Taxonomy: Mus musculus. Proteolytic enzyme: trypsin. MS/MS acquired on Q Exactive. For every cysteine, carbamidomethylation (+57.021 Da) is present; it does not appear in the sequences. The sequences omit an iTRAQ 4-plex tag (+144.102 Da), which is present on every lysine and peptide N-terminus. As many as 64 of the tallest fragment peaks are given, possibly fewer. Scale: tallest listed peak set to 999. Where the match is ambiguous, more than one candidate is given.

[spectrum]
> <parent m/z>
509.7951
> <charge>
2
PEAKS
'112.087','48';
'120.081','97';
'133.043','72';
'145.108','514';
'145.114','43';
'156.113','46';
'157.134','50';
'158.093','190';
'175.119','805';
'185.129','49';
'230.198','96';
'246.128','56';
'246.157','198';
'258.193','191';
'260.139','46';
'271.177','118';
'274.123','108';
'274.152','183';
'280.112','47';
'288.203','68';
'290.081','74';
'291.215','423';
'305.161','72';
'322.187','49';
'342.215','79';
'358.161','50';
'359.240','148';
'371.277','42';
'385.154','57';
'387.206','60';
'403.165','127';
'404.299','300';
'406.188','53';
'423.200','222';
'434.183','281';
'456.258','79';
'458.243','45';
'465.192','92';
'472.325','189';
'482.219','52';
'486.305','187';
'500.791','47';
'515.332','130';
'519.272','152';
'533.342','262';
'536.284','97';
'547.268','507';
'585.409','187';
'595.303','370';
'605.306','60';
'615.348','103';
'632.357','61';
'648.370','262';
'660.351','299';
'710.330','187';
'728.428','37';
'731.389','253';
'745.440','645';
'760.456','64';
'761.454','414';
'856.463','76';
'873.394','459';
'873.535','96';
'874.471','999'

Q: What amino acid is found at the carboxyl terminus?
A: The residue is arginine (R).

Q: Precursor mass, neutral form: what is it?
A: In daltons, 1017.576, from (m/z − 1.00728) × 2.

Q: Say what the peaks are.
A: 112.09: imm. R-NH3, 133.04: imm. C(cam), 145.11: cleaved tag, 158.09: y1-NH3, 175.12: y1, 246.16: a1, 271.18: y2-NH3, 274.15: b1, 288.20: y2, 342.22: y3-NH3, 359.24: y3, 387.21: int CLI, 406.19: a2, 434.18: b2, 458.24: int CLIA, 472.33: y4, 500.79: precursor-H2O++, 519.27: a3, 547.27: b3, 585.41: y5, 632.36: a4, 660.35: b4, 731.39: b5, 745.44: y6

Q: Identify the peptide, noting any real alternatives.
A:
1. ECLIALR | 99%